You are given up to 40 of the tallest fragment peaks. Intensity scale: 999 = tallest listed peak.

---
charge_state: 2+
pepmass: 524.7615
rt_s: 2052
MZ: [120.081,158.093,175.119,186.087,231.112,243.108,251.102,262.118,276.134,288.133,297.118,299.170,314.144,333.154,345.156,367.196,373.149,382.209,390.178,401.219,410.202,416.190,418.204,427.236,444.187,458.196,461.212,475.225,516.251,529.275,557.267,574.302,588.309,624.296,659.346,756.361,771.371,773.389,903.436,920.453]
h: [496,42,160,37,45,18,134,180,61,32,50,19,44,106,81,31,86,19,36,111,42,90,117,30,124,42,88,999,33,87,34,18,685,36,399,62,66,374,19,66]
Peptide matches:
* GAFNALGGADR - very high
Mods: none
Monoisotopic mass: 1047.5098 Da
Mass error: -1.2 ppm
Explained intensity: 82%
Bonds covered: 7 of 10
Source protein: Endoplasmic reticulum-Golgi intermediate compartment protein 1 (ERGIC1, Q969X5)
Location: 166-176
Measured neutral mass: 1047.508 Da
Assigned peaks:
F immonium: 120.08
y1-NH3+: 158.09
y1+: 175.12
int. NA: 186.09
int. FN: 262.12
b3+: 276.13
int. NAL: 299.17
int. AFN: 333.15
b4-NH3+: 373.15
b4+: 390.18
y4+: 418.20
b5-NH3+: 444.19
y5-NH3+: 458.20
b5+: 461.21
y5+: 475.23
parent-NH3++: 516.25
b6-NH3+: 557.27
b6+: 574.30
y6+: 588.31
y7+: 659.35
y8-NH3+: 756.36
y8+: 773.39
y9-NH3+: 903.44
y9+: 920.45

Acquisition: The sample is from Homo sapiens. Fragmentation method: HCD.